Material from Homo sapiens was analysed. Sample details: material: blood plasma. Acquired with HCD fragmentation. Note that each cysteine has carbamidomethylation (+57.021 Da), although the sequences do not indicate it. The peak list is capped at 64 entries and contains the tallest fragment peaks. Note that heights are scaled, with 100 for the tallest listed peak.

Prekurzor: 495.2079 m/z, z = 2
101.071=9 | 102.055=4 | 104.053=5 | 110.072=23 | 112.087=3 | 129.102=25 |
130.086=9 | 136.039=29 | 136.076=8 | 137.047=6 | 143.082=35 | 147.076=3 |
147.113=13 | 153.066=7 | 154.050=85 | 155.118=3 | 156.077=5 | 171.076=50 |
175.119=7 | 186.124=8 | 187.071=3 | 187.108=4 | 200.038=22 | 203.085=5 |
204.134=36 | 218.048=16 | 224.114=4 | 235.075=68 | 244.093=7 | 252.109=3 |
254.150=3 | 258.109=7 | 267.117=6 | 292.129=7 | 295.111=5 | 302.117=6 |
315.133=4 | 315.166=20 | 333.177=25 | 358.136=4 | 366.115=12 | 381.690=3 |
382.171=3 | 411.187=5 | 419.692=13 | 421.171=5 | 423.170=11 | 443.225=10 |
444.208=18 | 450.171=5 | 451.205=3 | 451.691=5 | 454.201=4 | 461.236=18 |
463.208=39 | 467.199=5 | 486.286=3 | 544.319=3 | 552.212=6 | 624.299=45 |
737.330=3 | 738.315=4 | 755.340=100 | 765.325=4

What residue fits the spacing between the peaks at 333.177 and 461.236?
A difference of 128.059 is observed; it matches glutamine (Q), residue mass 128.059.

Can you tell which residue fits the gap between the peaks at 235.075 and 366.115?
The observed gap, 131.040, agrees with the residue mass of methionine (M), 131.040.

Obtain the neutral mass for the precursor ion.
Taking the proton mass 1.00728 off the m/z and then multiplying by 2 gives 988.401 Da.

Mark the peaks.
y6 (755.34), b2 (235.08), b2-64 (171.08), y5 (624.30), prec-64(2+) (463.21), y2 (204.13), y3 (333.18), y1-18 (129.10), y3-18 (315.17), y4-17 (444.21), y4 (461.24), y1 (147.11), y7-64(2+) (419.69), b3 (366.12), int. MYQ (423.17), y4-18 (443.23), Imm-Q (101.07), y1-17 (130.09), Imm-Y (136.08), y2-18 (186.12), int. QE (258.11), int. YQ (292.13), int. MYQE (552.21), b3-64 (302.12), int. MY-28 (267.12), Imm-M (104.05), int. MY (295.11), y7(2+) (451.69), int. YQE (421.17), y2-17 (187.11), int. QEG (315.13), y6-17 (738.32), Imm-E (102.06), int. EG (187.07), y6-18 (737.33)

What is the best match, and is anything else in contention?
SM[Oxidation]MYQEGK, near certain, 99%

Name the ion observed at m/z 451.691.
What appears at m/z 451.691 is y7(2+), namely the last 7 residues (MMYQEGK), charge 2+.

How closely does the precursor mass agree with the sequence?
m/z calculated: 495.2070. Resulting error: +1.9 ppm.

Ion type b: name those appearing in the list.
b2 and b3.